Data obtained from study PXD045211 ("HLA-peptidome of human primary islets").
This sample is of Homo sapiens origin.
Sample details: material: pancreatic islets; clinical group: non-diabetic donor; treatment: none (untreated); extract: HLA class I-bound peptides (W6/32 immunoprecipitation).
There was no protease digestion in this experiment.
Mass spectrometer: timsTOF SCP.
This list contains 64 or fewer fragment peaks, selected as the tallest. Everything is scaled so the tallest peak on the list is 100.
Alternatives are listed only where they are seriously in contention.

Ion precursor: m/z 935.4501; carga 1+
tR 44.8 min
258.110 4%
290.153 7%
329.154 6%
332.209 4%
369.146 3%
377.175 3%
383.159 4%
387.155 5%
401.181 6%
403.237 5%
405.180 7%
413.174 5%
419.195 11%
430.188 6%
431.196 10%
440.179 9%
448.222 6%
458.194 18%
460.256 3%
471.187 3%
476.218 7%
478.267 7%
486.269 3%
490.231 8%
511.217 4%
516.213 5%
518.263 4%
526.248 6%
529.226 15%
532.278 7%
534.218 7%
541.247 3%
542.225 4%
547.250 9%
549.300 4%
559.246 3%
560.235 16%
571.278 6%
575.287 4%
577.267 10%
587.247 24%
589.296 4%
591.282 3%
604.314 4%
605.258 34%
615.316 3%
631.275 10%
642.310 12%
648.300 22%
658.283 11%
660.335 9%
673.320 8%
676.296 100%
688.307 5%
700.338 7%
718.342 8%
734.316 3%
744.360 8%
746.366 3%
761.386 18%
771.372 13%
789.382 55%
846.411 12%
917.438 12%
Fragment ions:
ion	m/z
b3	258.11
int AFA	290.15
b4	387.16
int AFAI	403.24
int AEAF	419.20
b5-H2O	440.18
b5	458.19
y5	478.27
y6	549.30
a6	577.27
b6-H2O	587.25
b6	605.26
a7	648.30
b7-H2O	658.28
y7-H2O	660.34
b7	676.30
a8	761.39
b8-H2O	771.37
b8	789.38
b9	846.41
p-H2O	917.44
Suggested sequence: GEAEAFAIGA, probability 0.99
Formula: C41H62N10O15 | Mass error: +3.4 ppm | Matched intensity: 60% | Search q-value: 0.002 | Protein match: Flotillin-1 (FLOT1, O75955) | Position in protein: 320-329 | Species: Homo sapiens | Measured neutral mass: 934.443 Da | Residues whose order the peaks leave open: G1-A3